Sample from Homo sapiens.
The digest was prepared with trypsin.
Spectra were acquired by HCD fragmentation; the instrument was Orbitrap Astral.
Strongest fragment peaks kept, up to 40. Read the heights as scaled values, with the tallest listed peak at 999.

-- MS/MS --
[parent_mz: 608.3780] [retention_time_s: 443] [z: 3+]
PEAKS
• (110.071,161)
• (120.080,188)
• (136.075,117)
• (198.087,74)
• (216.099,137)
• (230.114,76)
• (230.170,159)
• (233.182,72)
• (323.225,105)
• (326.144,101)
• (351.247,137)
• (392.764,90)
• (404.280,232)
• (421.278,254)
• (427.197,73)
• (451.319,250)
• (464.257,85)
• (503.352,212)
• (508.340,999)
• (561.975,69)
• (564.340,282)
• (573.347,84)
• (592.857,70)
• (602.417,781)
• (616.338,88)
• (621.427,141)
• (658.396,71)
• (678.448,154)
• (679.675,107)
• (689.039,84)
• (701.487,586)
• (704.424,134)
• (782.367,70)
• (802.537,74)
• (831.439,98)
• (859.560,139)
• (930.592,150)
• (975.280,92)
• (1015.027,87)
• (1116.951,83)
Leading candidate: (tmtpro)-VVVVTGANTGIGK(tmtpro), 0.99
PTMs: a TMTpro tag on the N-terminus and a TMTpro tag on K13
Calculated monoisotopic mass: 1822.1173 Da
Share of listed intensity explained: 57%
Cleavages seen: 11 of 12
From protein: Retinol dehydrogenase 11 (RDH11, Q8TC12)
Observed mass: 1822.112 Da
Residues the ladder does not order: N8-T9
Peak assignments: 198.09: internal-NT-H2O | 216.10: internal-NT | 230.11: internal-TGA | 404.28: b(1) | 451.32: y(1) | 503.35: b(2) | 508.34: y(2) | 602.42: b(3) | 621.43: y(3) | 678.45: y(4) | 701.49: b(4) | 802.54: b(5) | 859.56: b(6) | 930.59: b(7)